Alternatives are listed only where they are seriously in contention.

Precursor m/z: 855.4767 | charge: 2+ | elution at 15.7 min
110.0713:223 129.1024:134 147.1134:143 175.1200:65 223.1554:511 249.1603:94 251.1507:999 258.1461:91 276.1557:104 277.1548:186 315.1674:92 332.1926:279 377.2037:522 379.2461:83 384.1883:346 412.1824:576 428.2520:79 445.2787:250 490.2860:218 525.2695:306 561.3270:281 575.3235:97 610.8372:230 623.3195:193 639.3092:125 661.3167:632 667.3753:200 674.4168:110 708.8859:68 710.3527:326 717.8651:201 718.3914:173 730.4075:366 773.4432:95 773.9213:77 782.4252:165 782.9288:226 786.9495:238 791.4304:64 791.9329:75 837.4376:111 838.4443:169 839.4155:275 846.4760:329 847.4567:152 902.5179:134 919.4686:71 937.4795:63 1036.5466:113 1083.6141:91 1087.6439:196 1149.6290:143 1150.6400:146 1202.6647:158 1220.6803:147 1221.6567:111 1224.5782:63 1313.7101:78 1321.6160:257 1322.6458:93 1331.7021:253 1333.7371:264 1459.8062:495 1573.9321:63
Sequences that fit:
1. HLKEDGKEVIAITEK: near certain, 99%
Molecular formula: C75H128N20O25 | Mass error: +1.7 ppm | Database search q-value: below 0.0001 | Protein: Amidinotransferase (Celly_2178, F0RF24) | Residues: 222-236 | Observed mass: 1708.939 Da
Assigned peaks:
147.11: y1
276.16: y2
377.20: y3
490.29: y4
561.33: y5
674.42: y6
902.52: y8
1087.64: y10
1202.66: y11
1331.70: y12
1459.81: y13
730.41: y13++
786.95: y14++
251.15: b2
379.25: b3
623.32: b5
937.48: b8
1036.55: b9
1149.63: b10
575.32: b10++
1220.68: b11
610.84: b11++
1333.74: b12
667.38: b12++
782.43: b14++
129.10: y1-H2O
258.15: y2-H2O
1313.71: y12-H2O
919.47: b8-H2O
773.92: b14-NH3++
223.16: a2
846.48: parent-H2O++
315.17: int GKE
110.07: imm H
782.93: b14++ 13C
1150.64: b10 13C

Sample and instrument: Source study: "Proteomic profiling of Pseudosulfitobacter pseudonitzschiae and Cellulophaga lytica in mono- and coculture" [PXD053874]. Species in the dataset: Cellulophaga lytica and Pseudosulfitobacter pseudonitzschiae. Conditions of this sample: material: cells from agar colonies; medium: RMAR agar (1.2% agar). Enzyme: trypsin. Spectra were recorded on Orbitrap Exploris 480 using HCD fragmentation.